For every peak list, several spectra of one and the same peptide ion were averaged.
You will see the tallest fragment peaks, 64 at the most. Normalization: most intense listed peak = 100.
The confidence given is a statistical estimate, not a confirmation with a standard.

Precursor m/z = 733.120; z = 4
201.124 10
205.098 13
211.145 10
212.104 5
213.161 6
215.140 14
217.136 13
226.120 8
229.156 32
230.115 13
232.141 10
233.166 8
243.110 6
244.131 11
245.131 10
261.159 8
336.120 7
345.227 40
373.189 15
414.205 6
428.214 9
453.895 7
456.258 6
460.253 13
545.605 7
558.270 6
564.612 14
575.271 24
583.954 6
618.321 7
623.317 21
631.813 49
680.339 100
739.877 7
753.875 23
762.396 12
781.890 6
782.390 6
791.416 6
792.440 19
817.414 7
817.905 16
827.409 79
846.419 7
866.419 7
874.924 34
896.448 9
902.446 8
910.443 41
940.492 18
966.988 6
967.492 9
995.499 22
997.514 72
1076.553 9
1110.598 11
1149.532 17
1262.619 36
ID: ADIRPTHNEDLPFQGGALGLFGYDLGR 99%
Mods: none | Calculated mass: 2928.4519 Da | Share of listed intensity explained: 80% | Cleavages seen: 18 of 26
What each peak is: y6 = 680.339 | y7 = 827.409 | y9 = 997.514 | b11^2 = 631.813 | b17^2 = 910.443 | y3 = 345.227 | b11 = 1262.619 | b16^2 = 874.924 | b10^2 = 575.271 | b13^2 = 753.875 | b19^2 = 995.499 | y5 = 623.317 | y8 = 940.492 | b10 = 1149.532 | b14^2 = 817.905 | int PFQ = 373.189 | b15^3 = 564.612 | y4 = 460.253 | int PF-CO = 217.136 | int FG = 205.098 | y10 = 1110.598 | int LP = 211.145 | int PF = 245.131 | y2 = 232.141 | b18^2 13C = 967.492 | int LF = 261.159 | int LF-CO = 233.166 | int GYD = 336.120 | b12^3 = 453.895 | b14^3 = 545.605 | b15^2 = 846.419 | b16-NH3^2 = 866.419 | b18^2 = 966.988 | y7^2 = 414.205 | int PFQGGA = 558.270 | int QGG = 243.110 | b4 = 456.258 | b7 = 791.416

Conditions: The sample analysed here came from Escherichia coli. The spectra were recorded with HCD fragmentation.